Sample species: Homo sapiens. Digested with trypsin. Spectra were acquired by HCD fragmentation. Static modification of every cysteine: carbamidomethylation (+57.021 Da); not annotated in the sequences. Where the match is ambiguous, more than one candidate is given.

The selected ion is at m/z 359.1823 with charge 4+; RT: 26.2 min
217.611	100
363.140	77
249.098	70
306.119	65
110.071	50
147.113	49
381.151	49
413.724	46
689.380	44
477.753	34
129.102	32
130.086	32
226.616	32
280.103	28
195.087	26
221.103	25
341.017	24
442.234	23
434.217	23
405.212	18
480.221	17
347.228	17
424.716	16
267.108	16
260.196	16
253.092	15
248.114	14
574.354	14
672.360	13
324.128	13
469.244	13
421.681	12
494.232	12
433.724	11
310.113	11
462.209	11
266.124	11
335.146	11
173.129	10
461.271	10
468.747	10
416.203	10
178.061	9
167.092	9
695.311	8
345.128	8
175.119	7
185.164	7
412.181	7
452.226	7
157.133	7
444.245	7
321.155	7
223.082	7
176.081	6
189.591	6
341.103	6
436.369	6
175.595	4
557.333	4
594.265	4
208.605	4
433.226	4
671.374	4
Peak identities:
y_1+: 147.113
y_2+: 260.196
y_3+: 347.228
y_4+: 461.271
y_5+: 574.354
y_6+: 689.380
y_7++: 413.724
y_8++: 442.234
y_9++: 477.753
b_2+: 267.108
b_3+: 324.128
b_4+: 381.151
b_5+: 480.221
y_1-H2O+: 129.102
y_1-NH3+: 130.086
y_4-NH3+: 444.245
y_5-NH3+: 557.333
y_6-H2O+: 671.374
y_6-NH3+: 672.360
y_7-NH3++: 405.212
y_8-H2O++: 433.226
y_8-NH3++: 433.724
y_9-H2O++: 468.747
y_9-NH3++: 469.244
b_2-H2O+: 249.098
b_3-H2O+: 306.119
b_4-H2O+: 363.140
b_5-H2O+: 462.209
b_9-H2O++: 421.681
a_5+: 452.226
internal-HG-CO: 167.092
internal-HG: 195.087
internal-HD: 253.092
internal-AGH: 266.124
internal-GHD: 310.113
H immonium: 110.071
Likeliest peptide: Q[+0.9840]HGGVAGHDLNSLK (confidence 99%)
Calculated mass: 1432.7059 Da
Bond coverage: 12 of 13
Taxon: Homo sapiens
Measured neutral mass: 1432.700 Da
Order taken from the database: Q1-H2